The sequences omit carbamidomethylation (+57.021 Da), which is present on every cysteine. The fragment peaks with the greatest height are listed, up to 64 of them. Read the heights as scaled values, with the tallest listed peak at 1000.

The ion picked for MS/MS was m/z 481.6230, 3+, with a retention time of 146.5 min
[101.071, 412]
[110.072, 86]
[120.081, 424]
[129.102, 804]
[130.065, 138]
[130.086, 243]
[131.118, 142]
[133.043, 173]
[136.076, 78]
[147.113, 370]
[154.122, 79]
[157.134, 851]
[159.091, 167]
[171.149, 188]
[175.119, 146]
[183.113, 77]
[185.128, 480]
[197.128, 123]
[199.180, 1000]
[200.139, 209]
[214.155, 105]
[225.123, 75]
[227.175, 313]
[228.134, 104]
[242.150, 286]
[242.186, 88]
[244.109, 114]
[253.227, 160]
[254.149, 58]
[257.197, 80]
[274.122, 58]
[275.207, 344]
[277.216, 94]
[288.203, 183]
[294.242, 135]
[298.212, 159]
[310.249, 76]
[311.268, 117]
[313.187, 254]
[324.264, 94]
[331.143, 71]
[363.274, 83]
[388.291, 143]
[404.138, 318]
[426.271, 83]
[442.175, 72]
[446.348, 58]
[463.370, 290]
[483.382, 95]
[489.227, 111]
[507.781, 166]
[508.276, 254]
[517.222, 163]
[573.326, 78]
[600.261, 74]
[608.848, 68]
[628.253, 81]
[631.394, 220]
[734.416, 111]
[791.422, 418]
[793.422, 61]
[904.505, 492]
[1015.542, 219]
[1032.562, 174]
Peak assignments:
101.071	Q immonium
129.102	y1-H2O
130.086	y1-NH3
133.043	C(cam) immonium
147.113	y1
159.091	W immonium
199.180	a2
227.175	b2
257.197	y2-H2O
275.207	y2
298.212	b3
313.187	internal ALQ
331.143	internal LCG
388.291	y3
404.138	internal CGW
426.271	internal LALQ
508.276	y8-NH3²⁺
517.222	internal LCGW
573.326	y9²⁺
608.848	y10²⁺
631.394	y5
791.422	y6
904.505	y7
1015.542	y8-NH3
1032.562	y8
Possible peptides:
1) ILALQLCGWIKK - 0.99
Error: -0.5 ppm; Intensity explained: 54%; Cleavages seen: 9 of 11; Protein match: GATOR2 complex protein MIOS (MIOS, Q9NXC5); Precursor neutral mass: 1441.847 Da

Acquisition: The sample is from Homo sapiens. Experimental condition: material: peripheral blood mononuclear cells; treatment: untreated control; extract: nuclear proteins; method: Q Exactive LC-MS/MS. Digestion: trypsin. MS/MS fragmentation: HCD.